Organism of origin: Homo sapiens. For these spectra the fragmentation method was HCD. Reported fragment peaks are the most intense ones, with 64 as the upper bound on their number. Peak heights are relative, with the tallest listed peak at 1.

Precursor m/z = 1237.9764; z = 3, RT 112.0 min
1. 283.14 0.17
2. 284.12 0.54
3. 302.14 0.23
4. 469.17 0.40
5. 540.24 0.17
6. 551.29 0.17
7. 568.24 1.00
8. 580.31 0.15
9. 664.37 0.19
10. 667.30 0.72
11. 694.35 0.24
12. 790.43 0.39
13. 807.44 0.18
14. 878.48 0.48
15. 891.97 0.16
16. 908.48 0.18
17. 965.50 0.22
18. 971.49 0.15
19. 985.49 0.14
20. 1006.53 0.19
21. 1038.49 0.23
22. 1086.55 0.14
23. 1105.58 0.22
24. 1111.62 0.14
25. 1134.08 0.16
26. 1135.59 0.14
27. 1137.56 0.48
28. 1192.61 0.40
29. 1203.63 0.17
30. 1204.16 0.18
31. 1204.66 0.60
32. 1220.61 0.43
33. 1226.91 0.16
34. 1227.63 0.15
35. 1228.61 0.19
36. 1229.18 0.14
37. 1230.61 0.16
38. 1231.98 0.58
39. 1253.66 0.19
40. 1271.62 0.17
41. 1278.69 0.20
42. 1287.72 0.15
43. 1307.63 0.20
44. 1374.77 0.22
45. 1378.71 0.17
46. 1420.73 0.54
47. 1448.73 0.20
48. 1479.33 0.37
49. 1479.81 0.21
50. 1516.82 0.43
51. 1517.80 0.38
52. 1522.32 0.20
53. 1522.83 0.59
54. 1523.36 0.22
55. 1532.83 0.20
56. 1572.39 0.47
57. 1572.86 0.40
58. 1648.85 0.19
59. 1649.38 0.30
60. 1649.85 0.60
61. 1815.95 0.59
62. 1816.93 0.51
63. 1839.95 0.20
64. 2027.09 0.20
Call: DSVLPPENILSAYQGTPLPANILDWQALNYEIR selected as M+1 90%
PTMs: none; Monoisotopic mass: 3709.8992 Da; Share of listed intensity explained: 29%; Bonds covered: 12 of 32; From protein: Serum amyloid P-component (APCS, P02743); Taxon: Homo sapiens; Measured neutral mass: 3710.907 Da (M+1 peak)
Annotated peaks:
1. 283.14 0.17 PAN internal
2. 284.12 0.54 b3-H2O
3. 302.14 0.23 b3
4. 469.17 0.40 ?
5. 540.24 0.17 ?
6. 551.29 0.17 PPENI internal
7. 568.24 1.00 ?
8. 580.31 0.15 y4
9. 664.37 0.19 PPENIL internal
10. 667.30 0.72 ?
11. 694.35 0.24 y5
12. 790.43 0.39 ?
13. 807.44 0.18 y6
14. 878.48 0.48 y7
15. 891.97 0.16 ?
16. 908.48 0.18 y15++
17. 965.50 0.22 b9
18. 971.49 0.15 ?
19. 985.49 0.14 ?
20. 1006.53 0.19 y8
21. 1038.49 0.23 ?
22. 1086.55 0.14 ?
23. 1105.58 0.22 ?
24. 1111.62 0.14 ?
25. 1134.08 0.16 ?
26. 1135.59 0.14 ?
27. 1137.56 0.48 ?
28. 1192.61 0.40 y9
29. 1203.63 0.17 ?
30. 1204.16 0.18 ?
31. 1204.66 0.60 ?
32. 1220.61 0.43 ?
33. 1226.91 0.16 ?
34. 1227.63 0.15 ?
35. 1228.61 0.19 ?
36. 1229.18 0.14 ?
37. 1230.61 0.16 ?
38. 1231.98 0.58 precursor-NH3+++
39. 1253.66 0.19 ?
40. 1271.62 0.17 ?
41. 1278.69 0.20 ?
42. 1287.72 0.15 ?
43. 1307.63 0.20 y10
44. 1374.77 0.22 ?
45. 1378.71 0.17 ?
46. 1420.73 0.54 y11
47. 1448.73 0.20 ?
48. 1479.33 0.37 ?
49. 1479.81 0.21 ?
50. 1516.82 0.43 ?
51. 1517.80 0.38 ?
52. 1522.32 0.20 ?
53. 1522.83 0.59 ?
54. 1523.36 0.22 ?
55. 1532.83 0.20 ?
56. 1572.39 0.47 ?
57. 1572.86 0.40 ?
58. 1648.85 0.19 y29++
59. 1649.38 0.30 ?
60. 1649.85 0.60 ?
61. 1815.95 0.59 y15
62. 1816.93 0.51 ?
63. 1839.95 0.20 ?
64. 2027.09 0.20 ?